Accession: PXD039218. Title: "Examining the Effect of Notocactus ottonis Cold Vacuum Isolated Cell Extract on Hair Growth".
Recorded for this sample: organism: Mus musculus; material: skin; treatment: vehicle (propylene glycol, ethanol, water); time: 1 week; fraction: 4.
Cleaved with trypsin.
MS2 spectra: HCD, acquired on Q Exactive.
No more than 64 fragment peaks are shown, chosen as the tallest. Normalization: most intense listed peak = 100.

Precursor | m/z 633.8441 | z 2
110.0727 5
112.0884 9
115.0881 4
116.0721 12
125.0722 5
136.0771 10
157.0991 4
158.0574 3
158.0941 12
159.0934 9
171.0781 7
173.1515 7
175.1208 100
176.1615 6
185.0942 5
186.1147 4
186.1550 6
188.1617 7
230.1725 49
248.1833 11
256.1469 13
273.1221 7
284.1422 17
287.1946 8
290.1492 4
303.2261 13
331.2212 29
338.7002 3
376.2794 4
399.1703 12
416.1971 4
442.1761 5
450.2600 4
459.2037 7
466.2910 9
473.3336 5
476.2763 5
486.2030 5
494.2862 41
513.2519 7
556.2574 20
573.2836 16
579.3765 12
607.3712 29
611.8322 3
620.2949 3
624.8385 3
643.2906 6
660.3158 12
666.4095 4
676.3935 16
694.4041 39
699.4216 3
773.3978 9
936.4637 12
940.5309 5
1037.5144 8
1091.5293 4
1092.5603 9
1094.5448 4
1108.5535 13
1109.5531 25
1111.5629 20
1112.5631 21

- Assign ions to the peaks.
  112.0884 immonium R-17 | 136.0771 immonium Y | 157.0991 SP-28 internal | 158.0941 y1-17 | 159.0934 immonium W | 175.1208 y1 | 185.0942 SP internal | 230.1725 cleaved tag | 256.1469 PW-28 internal | 273.1221 y2-17 | 284.1422 PW internal | 290.1492 y2 | 303.2261 a1 | 331.2212 b1 | 399.1703 PWD internal | 459.2037 y3-17 | 466.2910 a2 | 476.2763 b2-18 | 486.2030 SPWD internal | 494.2862 b2 | 556.2574 y4-17 | 573.2836 y4 | 579.3765 a3 | 607.3712 b3 | 624.8385 prec-18^2 | 643.2906 y5-17 | 660.3158 y5 | 666.4095 a4 | 676.3935 b4-18 | 694.4041 b4 | 773.3978 y6 | 936.4637 y7 | 1092.5603 b7

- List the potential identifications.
  [TMT6plex]-TYISPWDR (secure)

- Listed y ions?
  y1, y2, y4, y5, y6 and y7.